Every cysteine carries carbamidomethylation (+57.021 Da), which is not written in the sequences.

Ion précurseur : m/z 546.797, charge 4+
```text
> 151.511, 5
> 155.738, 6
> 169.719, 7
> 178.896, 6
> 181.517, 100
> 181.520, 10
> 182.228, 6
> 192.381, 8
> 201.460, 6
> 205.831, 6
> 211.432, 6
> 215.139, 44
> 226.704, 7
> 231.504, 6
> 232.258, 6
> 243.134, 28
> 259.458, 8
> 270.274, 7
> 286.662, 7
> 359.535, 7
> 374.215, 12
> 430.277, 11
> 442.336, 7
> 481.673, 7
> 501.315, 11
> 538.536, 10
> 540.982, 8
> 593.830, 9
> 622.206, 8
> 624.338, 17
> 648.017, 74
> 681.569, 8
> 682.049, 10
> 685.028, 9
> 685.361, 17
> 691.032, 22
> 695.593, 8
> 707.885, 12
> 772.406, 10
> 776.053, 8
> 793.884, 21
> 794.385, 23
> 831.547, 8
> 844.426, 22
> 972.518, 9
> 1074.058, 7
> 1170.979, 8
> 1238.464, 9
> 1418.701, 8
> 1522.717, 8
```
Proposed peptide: LEAAQKEVETLKGQLGDAQR (confidence 0.90)
Monoisotopic mass: 2183.1546 Da
Backbone bonds with an ion: 9 of 19
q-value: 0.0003
Protein's organism: Chlamydomonas reinhardtii
Assigned peaks: y3 = 374.215; y8 = 844.426; y9 = 972.518; y11^2 = 593.830; y13^2 = 707.885; y14^2 = 772.406; y17^3 = 624.338; y18^3 = 648.017; y19^3 = 691.032; b2 = 243.134; a2 = 215.139

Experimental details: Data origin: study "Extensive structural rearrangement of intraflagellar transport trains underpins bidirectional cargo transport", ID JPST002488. The sample was prepared from Chlamydomonas reinhardtii. Experimental condition: strain: CC-4422 (dhc1b-3, mt+); genotype: dhc1b-3 temperature-sensitive dynein-2 heavy chain mutant; material: cilia; treatment: 34 °C for 10 hours, in situ DSSO cross-linking; medium: Tris-acetate-phosphate (TAP); extract: DSSO cross-linked peptides, size exclusion chromatography fraction; fraction: SEC C4. The digest was prepared with trypsin. Mass spectrometer: Orbitrap Eclipse.